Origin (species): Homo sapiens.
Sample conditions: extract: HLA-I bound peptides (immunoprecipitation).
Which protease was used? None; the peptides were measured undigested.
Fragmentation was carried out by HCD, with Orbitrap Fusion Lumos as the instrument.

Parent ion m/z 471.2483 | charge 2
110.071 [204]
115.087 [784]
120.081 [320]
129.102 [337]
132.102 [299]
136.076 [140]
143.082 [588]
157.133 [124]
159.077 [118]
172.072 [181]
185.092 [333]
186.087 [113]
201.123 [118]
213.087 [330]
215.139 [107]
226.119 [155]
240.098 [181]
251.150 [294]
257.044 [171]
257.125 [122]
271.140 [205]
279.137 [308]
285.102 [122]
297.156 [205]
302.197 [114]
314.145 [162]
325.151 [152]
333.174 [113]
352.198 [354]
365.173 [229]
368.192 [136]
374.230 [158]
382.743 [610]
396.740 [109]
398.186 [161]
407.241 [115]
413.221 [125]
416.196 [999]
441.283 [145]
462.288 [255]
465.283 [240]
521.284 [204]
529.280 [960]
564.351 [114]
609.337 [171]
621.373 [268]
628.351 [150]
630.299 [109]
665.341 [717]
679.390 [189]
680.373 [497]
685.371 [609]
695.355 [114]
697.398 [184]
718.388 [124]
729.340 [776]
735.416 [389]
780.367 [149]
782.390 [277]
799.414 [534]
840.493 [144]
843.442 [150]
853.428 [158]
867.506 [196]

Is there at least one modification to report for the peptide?
Modified: yes (oxidation on M8).

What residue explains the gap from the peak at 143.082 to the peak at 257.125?
The difference is 114.043, which corresponds to asparagine (N), residue mass 114.043.

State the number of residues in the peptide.
Residue count: 9.

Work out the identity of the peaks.
y3 = 416.20; y4 = 529.28; a2 = 115.09; y6 = 685.37; b2 = 143.08; y7 = 799.41; y7-CH4SO = 735.42; y3-CH4SO = 352.20; y2 = 279.14; y1 = 132.10; y7-NH3 = 782.39; y6-CH4SO = 621.37; y4-CH4SO = 465.28; int. NGV = 271.14; H immonium = 110.07; b3-NH3 = 240.10; b4 = 314.15; y3-H2O = 398.19; y8-NH3 = 853.43; y5 = 628.35; b3 = 257.13; int. GVIH = 407.24; y5-CH4SO = 564.35; y2-CH4SO = 215.14

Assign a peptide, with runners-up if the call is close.
AANGVIHM[+15.9949]L (firm)

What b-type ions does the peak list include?
b2, b3 and b4.

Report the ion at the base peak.
The ion y3 accounts for m/z 416.196: the last 3 residues (HML), charge 1+.

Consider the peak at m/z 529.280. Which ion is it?
Assignment for m/z 529.280: y4, i.e. the last 4 residues (IHML), charge 1+.